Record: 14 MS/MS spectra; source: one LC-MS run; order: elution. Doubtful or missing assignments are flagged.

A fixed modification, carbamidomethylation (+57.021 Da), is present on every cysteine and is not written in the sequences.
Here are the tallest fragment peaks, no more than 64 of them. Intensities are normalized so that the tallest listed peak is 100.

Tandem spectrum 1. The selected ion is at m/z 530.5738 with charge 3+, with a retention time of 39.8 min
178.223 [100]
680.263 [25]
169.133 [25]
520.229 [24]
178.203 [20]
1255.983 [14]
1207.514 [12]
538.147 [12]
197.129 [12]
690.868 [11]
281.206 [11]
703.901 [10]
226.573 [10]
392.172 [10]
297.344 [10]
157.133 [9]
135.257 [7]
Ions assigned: 169.133 a2, 197.129 b2, 392.172 y3, 520.229 y5, 680.263 y6, 1207.514 y11
Peptide: PVWGGGNK(+114.04)CGACGR, good

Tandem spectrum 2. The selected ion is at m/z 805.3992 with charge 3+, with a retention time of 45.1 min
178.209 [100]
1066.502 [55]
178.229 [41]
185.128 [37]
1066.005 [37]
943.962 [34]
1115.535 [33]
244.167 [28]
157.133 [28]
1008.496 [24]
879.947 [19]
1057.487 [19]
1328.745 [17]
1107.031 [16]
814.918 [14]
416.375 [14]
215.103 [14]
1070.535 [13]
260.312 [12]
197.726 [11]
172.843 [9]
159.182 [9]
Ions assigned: 157.133 a2, 185.128 b2, 215.103 int. VD, 244.167 y2, 814.918 y14^2, 943.962 y16^2, 1008.496 y17^2, 1057.487 y18-NH3^2, 1066.005 y18^2, 1066.502 y18^2+i, 1107.031 y19-NH3^2, 1115.535 y19^2, 1328.745 y11
Peptide: LAVDEEENADNNTK(+114.04)ANVTKPK, tentative or LAVDEEENADNNTKANVTK(+114.04)PK, tentative
These differ only in where the modification sits.

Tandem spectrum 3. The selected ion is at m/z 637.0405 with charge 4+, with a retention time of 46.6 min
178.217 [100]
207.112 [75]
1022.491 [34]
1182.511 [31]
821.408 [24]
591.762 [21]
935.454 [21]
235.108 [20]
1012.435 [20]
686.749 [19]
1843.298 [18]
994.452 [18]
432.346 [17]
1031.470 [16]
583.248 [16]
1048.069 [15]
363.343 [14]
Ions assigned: 207.112 a2, 235.108 b2, 583.248 y9-NH3^2, 591.762 y9^2, 821.408 y6, 935.454 y7, 1022.491 y8, 1182.511 y9
Peptide: AYSPLHGGSGSYSVCSNSDTK(+114.04)TR, tentative

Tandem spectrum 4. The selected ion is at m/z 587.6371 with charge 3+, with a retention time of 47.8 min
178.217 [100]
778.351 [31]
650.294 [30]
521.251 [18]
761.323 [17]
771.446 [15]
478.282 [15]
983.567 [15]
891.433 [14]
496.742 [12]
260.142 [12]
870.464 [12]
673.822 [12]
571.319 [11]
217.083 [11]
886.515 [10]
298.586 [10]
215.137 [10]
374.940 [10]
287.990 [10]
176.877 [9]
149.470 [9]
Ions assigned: 521.251 y4, 650.294 y5, 761.323 y6-NH3, 778.351 y6, 870.464 b6, 891.433 y7
Peptide: KELQK(+114.04)ELQEQMSR, tentative or K(+114.04)ELQKELQEQMSR, speculative
These differ only in where the modification sits.

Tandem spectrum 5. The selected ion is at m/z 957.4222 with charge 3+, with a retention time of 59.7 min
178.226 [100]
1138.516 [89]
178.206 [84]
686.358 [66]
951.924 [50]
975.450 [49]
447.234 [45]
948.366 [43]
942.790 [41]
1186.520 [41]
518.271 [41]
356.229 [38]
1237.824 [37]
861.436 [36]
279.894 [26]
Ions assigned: 356.229 b2, 447.234 y3, 518.271 y4, 686.358 y6, 975.450 y9, 1138.516 y10
Peptide: IK(+114.04)QCLEDSDAGASNEYDSSPAAWNK, good

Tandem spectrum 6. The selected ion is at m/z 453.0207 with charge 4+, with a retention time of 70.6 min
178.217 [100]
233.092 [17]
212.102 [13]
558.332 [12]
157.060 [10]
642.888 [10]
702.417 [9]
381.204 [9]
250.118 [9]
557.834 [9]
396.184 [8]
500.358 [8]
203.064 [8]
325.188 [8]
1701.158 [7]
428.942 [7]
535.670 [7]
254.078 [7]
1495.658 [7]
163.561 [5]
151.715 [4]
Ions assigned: 557.834 y9^2, 558.332 y9^2+i, 642.888 y11^2, 702.417 y6
Peptide: SGPGLIGLGIK(+114.04)ALQDKK, tentative or SGPGLIGLGIKALQDK(+114.04)K, speculative
These differ only in where the modification sits.

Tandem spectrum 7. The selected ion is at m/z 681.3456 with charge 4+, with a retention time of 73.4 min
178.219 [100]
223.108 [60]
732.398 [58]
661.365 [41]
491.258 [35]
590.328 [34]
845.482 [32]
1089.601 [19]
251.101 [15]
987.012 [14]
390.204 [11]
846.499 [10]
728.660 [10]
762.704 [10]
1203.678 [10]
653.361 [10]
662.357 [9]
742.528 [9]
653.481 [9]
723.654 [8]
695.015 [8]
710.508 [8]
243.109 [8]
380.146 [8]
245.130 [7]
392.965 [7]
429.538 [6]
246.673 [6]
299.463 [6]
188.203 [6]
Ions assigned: 223.108 a2, 243.109 int. NQ, 245.130 int. PF, 251.101 b2, 380.146 b3, 390.204 y3, 491.258 y4, 590.328 y5, 661.365 y6, 732.398 y7, 845.482 y8, 987.012 y17^2, 1089.601 y10
Peptide: SYENQKPPFDAK(+114.04)NPFLAAVTTNR, good

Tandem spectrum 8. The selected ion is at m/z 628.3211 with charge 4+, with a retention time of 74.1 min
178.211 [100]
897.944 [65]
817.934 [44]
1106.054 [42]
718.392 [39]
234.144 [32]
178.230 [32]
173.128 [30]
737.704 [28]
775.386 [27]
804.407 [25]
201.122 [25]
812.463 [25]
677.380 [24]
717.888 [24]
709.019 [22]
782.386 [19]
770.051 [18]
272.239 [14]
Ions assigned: 173.128 int. SL-CO, 201.122 int. SL, 234.144 y2, 677.380 y7, 717.888 y13^2, 718.392 y13^2+i, 737.704 y19^3, 775.386 y20^3, 804.407 y21^3, 817.934 y15^2, 897.944 y16^2, 1106.054 y19^2
Peptide: VSLSSK(+114.04)CAEIDREMISSLGVSK, good

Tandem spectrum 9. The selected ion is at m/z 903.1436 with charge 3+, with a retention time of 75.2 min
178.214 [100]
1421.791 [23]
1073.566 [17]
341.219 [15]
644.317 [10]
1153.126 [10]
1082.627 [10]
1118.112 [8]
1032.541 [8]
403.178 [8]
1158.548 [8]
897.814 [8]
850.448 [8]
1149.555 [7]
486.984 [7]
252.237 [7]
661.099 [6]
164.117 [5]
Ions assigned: 341.219 y3, 403.178 b2, 644.317 b5, 1032.541 y19^2, 1073.566 y20-NH3^2, 1153.126 y22^2, 1158.548 b10, 1421.791 y13
Peptide: CK(+114.04)AAVAWEAGKPLSIEEIEVAPPK, tentative

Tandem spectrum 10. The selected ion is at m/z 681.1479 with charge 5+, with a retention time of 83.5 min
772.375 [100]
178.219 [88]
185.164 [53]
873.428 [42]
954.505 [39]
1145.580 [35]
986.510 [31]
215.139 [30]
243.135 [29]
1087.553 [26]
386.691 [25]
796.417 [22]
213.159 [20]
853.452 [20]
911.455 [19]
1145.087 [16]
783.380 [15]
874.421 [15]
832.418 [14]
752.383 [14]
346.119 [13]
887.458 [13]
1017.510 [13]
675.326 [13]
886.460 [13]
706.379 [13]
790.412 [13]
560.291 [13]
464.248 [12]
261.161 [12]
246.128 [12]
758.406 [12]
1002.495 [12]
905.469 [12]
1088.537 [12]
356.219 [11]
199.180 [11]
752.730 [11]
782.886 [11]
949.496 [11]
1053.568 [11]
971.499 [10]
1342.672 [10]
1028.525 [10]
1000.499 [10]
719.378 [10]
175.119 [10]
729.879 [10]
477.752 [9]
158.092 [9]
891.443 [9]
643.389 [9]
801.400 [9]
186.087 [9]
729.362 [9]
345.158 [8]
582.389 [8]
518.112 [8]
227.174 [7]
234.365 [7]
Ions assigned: 158.092 y1-NH3, 175.119 y1, 185.164 a2, 213.159 b2, 345.158 int. ACL, 346.119 int. NAC, 386.691 y6^2, 560.291 y4, 675.326 y5, 772.375 y6, 790.412 b14-H2O^2, 873.428 y7, 887.458 y21^3, 971.499 y15^2, 986.510 y8, 1087.553 y9, 1145.087 y18^2, 1145.580 y18^2+i
Peptide: LVNACLAEELPHIHAFEQK(+114.04)TLTPDQWAR, good

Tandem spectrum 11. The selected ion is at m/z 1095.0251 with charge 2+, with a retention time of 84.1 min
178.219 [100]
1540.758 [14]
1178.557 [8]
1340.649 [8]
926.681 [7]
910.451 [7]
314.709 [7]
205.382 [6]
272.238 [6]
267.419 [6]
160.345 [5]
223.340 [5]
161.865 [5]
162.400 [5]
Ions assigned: 910.451 y7, 1178.557 b10, 1340.649 y11, 1540.758 y13
Peptide: DAYGK(+114.04)SLSELTFDEIVCK, tentative

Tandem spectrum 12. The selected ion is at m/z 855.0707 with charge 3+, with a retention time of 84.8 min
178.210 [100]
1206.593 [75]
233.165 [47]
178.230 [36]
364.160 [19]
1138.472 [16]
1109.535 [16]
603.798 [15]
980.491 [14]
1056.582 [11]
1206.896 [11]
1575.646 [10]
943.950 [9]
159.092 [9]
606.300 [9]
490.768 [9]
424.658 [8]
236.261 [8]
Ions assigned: 159.092 imm(W), 233.165 a2, 364.160 y3, 603.798 y9^2, 606.300 y4, 980.491 y7, 1109.535 y8, 1206.593 y9
Peptide: FLSGSWSEFSTQPENFLK(+114.04)GCK, good

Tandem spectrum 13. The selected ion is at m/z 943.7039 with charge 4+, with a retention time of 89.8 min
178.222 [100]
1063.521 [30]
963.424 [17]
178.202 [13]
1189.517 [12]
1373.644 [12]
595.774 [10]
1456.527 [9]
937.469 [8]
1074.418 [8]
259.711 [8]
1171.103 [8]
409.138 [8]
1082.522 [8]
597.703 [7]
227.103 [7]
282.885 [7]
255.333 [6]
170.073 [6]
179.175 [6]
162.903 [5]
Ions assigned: 963.424 b8, 1063.521 y9, 1189.517 b10, 1373.644 b12
Peptide: YLYHGNTNPELAFESAK(+114.04)ILCCISCNSNIQIK, tentative

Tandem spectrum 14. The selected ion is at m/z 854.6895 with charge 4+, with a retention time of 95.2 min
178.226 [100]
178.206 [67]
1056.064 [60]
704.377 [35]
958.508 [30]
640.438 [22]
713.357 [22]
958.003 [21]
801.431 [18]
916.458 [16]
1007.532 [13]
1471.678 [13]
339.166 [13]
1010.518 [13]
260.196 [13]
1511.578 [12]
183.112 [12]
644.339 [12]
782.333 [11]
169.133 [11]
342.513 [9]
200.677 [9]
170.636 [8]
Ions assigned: 260.196 y2, 339.166 b3-H2O, 640.438 y6, 704.377 y18^3, 958.003 y16^2, 958.508 y16^2+i, 1007.532 y17^2, 1056.064 y18^2
Peptide: EVQQK(+114.04)YNMGLPVDFDQYNELHLPAVILK, tentative

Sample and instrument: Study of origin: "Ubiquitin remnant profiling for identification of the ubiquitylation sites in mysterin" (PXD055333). The sample derives from Homo sapiens. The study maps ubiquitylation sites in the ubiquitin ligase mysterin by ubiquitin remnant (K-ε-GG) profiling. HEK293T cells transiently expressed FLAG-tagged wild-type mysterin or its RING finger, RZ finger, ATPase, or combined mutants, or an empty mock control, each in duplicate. The sample: strain: HEK293T; material: cells; genotype: mysterin RING finger and ATPase mutant (H4014N/K2426A/K2775A) overexpression; extract: K-ε-GG ubiquitin remnant peptide enrichment. The proteins underwent trypsin digestion. MS/MS on Orbitrap Fusion Lumos, fragmentation by HCD.